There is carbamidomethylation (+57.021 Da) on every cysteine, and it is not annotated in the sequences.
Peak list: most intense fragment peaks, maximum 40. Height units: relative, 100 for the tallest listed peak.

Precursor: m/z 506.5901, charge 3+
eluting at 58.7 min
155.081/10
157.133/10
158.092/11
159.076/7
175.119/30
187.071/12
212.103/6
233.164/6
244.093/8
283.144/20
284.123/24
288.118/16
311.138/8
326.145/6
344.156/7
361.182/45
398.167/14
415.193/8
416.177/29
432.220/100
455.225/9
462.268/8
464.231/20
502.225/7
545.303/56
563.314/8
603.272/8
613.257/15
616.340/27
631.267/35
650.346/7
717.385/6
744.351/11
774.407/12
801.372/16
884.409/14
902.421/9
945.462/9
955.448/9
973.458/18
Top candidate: ESREEIGTALAGER (prob. 0.99)
Modified residues: none | Chemical formula: C61H104N20O25 | Theoretical neutral mass: 1516.7481 Da | Error: +0.2 ppm | Intensity explained: 69% | Bond coverage: 9 of 13 | Precursor neutral mass: 1516.748 Da | Order not fixed by the main ion series: E1-E4, G12-E13
What each peak is:
- y1-NH3, 158.092
- int. GT, 159.076
- y1, 175.119
- int. GE, 187.071
- y3-NH3, 344.156
- y3, 361.182
- y4-NH3, 415.193
- y4, 432.220
- b4, 502.225
- y5, 545.303
- a5, 603.272
- b5-H2O, 613.257
- y6, 616.340
- b5, 631.267
- y7, 717.385
- b6, 744.351
- y8, 774.407
- b7, 801.372
- b8-H2O, 884.409
- b8, 902.421
- a9, 945.462
- b9-H2O, 955.448
- b9, 973.458

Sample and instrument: The study covers Alteromonas macleodii and Ruegeria pomeroyi DSS-3. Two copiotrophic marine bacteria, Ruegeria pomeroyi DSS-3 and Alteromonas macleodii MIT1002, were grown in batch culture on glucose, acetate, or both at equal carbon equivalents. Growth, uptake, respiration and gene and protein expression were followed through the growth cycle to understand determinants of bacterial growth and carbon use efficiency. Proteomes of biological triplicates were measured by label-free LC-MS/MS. Recorded for this sample: strain: DSS-3; material: cells; medium: acetate. Enzyme: trypsin. Which instrument? Orbitrap Fusion.